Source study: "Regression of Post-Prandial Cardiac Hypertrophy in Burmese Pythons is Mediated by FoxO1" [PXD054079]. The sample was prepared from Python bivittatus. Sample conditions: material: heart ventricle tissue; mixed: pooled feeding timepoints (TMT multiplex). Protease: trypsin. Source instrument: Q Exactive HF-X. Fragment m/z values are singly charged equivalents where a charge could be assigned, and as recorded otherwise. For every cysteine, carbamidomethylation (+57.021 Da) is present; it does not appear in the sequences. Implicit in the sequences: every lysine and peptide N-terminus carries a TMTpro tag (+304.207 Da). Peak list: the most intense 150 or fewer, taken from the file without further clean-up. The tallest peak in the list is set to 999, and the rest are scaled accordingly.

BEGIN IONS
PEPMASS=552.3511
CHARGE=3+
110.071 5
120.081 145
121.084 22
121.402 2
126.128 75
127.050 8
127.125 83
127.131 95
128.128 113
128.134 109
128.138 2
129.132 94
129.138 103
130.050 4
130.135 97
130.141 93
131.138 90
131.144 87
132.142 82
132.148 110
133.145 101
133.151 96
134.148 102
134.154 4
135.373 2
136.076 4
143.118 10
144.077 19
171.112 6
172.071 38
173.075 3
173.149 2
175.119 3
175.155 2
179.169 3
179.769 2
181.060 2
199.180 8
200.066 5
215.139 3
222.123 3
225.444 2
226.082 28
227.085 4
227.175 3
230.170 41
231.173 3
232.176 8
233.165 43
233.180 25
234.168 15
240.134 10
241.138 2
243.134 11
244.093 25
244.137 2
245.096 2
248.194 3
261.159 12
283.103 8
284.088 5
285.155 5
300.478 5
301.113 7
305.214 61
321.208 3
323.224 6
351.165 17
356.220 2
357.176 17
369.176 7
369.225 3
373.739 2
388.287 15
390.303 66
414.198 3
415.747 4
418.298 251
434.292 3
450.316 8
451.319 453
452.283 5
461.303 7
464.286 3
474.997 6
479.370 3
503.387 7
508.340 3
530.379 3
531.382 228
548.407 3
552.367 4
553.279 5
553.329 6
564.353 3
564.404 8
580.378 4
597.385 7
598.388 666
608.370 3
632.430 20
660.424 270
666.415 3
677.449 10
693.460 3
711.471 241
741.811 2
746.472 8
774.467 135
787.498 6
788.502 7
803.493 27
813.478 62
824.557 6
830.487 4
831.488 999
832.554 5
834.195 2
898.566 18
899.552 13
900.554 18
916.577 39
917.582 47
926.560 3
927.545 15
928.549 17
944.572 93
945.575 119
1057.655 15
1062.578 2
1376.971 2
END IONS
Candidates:
1. ILENGLLFK | very high
Modifications: only the fixed ones
Mass error: -0.0 ppm
Backbone bonds with an ion: 8 of 8
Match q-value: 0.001
Observed mass: 1654.031 Da
Residues whose order the peaks leave open: none
Fragment ions:
b5 831.488
y2 598.388
y1 451.319
b3 660.424
b1 418.298
y3 711.471
b2 531.382
immonium F 120.081
b4 774.467
reporter 128.128
reporter 132.148
reporter 128.134
reporter 129.138
reporter 134.148
reporter 133.145
reporter 130.135
reporter 133.151
reporter 127.131
reporter 129.132
reporter 130.141
b6 944.572
reporter 131.138
reporter 131.144
reporter 127.125
reporter 132.142
reporter 126.128
a1 390.303
b5-H2O 813.478
cleaved tag 305.214
internal LF-CO 233.165
a6 916.577
internal NG 172.071
internal EN-H2O 226.082
a5 803.493
internal EN 244.093
immonium F M+1 121.084
a3 632.430
internal NG-CO 144.077
internal LEN 357.176
b6-NH3 M+1 928.549
b7 1057.655
b6-NH3 927.545
internal LF-CO M+1 234.168
internal LF 261.159
internal LE 243.134
internal GL-CO 143.118
internal LL-CO 199.180
internal ENG-H2O 283.103
a4 746.472
a2 503.387
internal ENG 301.113
internal GL 171.112
y4 824.557
internal NGL 285.155
y2-H2O 580.378
internal EN-H2O M+1 227.085
reporter 134.154
internal LL 227.175
y1-NH3 434.292
internal LENG 414.198
b6-H2O 926.560
internal LE-CO 215.139
internal NG M+1 173.075
y3-H2O 693.460
internal LE M+1 244.137
internal EN M+1 245.096
reporter 128.138